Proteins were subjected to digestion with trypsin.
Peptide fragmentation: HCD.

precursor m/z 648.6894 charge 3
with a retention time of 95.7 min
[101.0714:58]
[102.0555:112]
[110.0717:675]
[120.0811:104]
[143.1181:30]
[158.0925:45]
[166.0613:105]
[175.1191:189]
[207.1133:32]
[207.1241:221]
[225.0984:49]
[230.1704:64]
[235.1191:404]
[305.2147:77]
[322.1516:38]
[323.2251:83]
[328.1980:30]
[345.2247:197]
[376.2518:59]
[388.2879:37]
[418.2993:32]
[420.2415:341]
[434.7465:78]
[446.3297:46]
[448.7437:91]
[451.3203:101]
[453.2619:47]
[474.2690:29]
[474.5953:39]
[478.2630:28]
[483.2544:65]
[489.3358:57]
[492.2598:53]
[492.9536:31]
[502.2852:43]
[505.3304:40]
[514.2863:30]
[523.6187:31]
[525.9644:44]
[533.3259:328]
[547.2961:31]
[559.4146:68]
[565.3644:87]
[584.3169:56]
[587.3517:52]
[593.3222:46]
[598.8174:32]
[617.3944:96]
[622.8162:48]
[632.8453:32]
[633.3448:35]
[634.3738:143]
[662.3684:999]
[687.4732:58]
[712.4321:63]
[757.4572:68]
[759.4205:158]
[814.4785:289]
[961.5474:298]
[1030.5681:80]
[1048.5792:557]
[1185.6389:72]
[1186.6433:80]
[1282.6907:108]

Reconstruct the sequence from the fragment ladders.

Precursor m/z = 648.6894, charge = 3+, neutral mass = 1943.046 Da.

Take water plus a proton (19.018) as the start and read the y series from the C-terminus:
y1 175.1191: +156.1013 = R
y3 345.2247: +170.1056 = a gap that may be A + V, or G + L/I (this step gives no order)
y4 474.2690: +129.0443 = E
y5 587.3517: +113.0827 = L/I
y7 757.4572: +170.1055 = a gap that may be A + V, or G + L/I (this step gives no order)
y8 814.4785: +57.0213 = G
y9 961.5474: +147.0689 = F
y10 1048.5792: +87.0318 = S
y11 1185.6389: +137.0597 = H
y12 1282.6907: +97.0518 = P
Last y ion to MH+: 661.36 = a stretch of undetermined residues

b series from the N-terminal end, starting value H+ (1.007):
b1 420.2415: +419.2342 = D with the terminal +304.21
b2 533.3259: +113.0844 = L/I
b3 662.3684: +129.0425 = E
b4 759.4205: +97.0521 = P

What the steps support is [TMTpro]-DLEPHSFG[gap 170.1055]LE[gap 170.1056]R; they leave the rest open. L stands for leucine or isoleucine, which have the same mass.

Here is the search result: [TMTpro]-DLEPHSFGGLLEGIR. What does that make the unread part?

GL accounts for the 170.1055 gap (calc. 170.106).
GI accounts for the 170.1056 gap (calc. 170.106).
The peptide's calculated mass is 1943.044 Da.

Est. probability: 0.99
Fragment ions: E immonium 102.06, H immonium 110.07, F immonium 120.08, y(1)-NH3 158.09, y(1) 175.12, int(PH-CO) 207.12, int(HS) 225.10, int(PH) 235.12, intact tag 305.21, int(PHS) 322.15, y(3)-NH3 328.20, y(3) 345.22, b(1) 420.24, b(5) 2+ 448.74, y(4) 474.27, b(6)-H2O 2+ 483.25, b(6) 2+ 492.26, a(2) 505.33, b(2) 533.33, y(11)-H2O 2+ 584.32, y(5) 587.35, y(11) 2+ 593.32, b(9) 2+ 622.82, y(12)-H2O 2+ 632.85, y(12)-H2O 2+ 13C 633.34, a(3) 634.37, b(3) 662.37, y(7) 757.46, b(4) 759.42, y(8) 814.48, y(9) 961.55, y(10)-H2O 1030.57, y(10) 1048.58, y(11) 1185.64, y(11) 13C 1186.64, y(12) 1282.69